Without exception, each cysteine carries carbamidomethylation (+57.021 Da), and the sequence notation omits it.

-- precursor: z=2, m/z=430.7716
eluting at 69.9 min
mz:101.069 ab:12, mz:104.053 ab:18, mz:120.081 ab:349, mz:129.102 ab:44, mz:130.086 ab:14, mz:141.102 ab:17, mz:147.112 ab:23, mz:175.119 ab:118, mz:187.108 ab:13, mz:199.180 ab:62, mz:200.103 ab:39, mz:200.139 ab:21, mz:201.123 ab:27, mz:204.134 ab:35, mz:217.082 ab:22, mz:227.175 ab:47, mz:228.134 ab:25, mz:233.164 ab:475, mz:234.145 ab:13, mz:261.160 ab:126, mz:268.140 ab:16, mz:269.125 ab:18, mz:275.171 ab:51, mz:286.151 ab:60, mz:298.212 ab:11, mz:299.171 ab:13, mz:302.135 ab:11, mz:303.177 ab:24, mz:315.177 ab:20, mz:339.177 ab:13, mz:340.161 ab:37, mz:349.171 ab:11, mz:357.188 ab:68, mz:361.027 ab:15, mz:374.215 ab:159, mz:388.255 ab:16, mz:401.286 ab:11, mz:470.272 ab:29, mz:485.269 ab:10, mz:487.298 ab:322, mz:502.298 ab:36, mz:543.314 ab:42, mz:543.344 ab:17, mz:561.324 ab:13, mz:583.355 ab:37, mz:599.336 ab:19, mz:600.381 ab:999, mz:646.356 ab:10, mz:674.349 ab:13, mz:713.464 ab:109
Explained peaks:
175.119 y1 +R
303.177 y2 +Q
374.215 y3 +A
487.298 y4 +L
600.381 y5 +L
713.464 y6 +I
261.160 b2 +FI
286.151 y2-NH3
357.188 y3-NH3
470.272 y4-NH3
583.355 y5-NH3
233.164 a2
199.180 int IL-CO
200.103 int AQ
227.175 int IL
298.212 int LLA
120.081 imm F
Hits:
#1 FILLAQR | very strong
Theoretical neutral mass: 859.5280 Da; Matched intensity: 82%; Bond coverage: 6 of 6; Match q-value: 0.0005; Source protein: MPN domain-containing protein (g.22232, A0A1B6G315); Position in protein: 247-253; Neutral mass: 859.529 Da; Residues whose order the peaks leave open: none
Likely interfering peptide: KLSVDMINLAGK/3 at m/z 430.25, with y1 147.112, y2 204.134, y3 275.171, y4 388.255, y5 502.298, b5 543.314, b6 674.349

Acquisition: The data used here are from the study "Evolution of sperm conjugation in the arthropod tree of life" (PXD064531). The sample: organism: Cuerna striata; material: spermatostyles (pooled from several males); extract: SDS-PAGE gel slice, in-gel tryptic digest; fraction: gel slice 3. enzyme=trypsin. MS/MS acquired on Orbitrap Fusion Lumos.